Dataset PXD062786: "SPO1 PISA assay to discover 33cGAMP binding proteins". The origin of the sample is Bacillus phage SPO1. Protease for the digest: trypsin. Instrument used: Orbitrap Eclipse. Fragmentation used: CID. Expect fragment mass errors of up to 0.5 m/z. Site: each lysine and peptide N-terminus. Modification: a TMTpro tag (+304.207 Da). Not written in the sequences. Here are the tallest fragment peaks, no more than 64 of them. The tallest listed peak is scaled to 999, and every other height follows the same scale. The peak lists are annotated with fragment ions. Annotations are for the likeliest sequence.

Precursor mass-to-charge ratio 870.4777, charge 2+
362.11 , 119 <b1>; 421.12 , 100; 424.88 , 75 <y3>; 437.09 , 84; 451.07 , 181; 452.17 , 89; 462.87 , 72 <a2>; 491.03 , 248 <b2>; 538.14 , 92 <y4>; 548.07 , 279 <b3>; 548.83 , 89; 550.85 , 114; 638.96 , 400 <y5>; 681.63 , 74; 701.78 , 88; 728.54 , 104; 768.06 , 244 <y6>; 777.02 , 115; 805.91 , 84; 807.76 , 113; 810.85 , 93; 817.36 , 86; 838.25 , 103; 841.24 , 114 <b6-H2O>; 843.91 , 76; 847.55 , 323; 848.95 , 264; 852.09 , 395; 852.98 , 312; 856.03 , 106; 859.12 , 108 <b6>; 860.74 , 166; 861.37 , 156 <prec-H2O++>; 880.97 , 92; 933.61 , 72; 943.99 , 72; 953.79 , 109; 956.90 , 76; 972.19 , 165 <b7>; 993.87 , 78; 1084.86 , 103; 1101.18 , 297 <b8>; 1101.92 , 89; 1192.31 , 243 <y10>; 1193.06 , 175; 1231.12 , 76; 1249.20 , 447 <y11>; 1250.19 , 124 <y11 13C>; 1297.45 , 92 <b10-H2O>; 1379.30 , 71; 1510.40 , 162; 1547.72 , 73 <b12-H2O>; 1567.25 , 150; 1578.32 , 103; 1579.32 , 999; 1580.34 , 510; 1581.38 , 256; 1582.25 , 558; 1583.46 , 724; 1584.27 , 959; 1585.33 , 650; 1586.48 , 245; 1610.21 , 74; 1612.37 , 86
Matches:
  GEGPTLIETISYR | almost certain, 99%
Modified residues: only the fixed ones; Elemental formula: C71[13C]7H127N17[15N]2O25; Explained intensity: 26%; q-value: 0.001; Residues the ladder does not order: P4-L6, S11-R13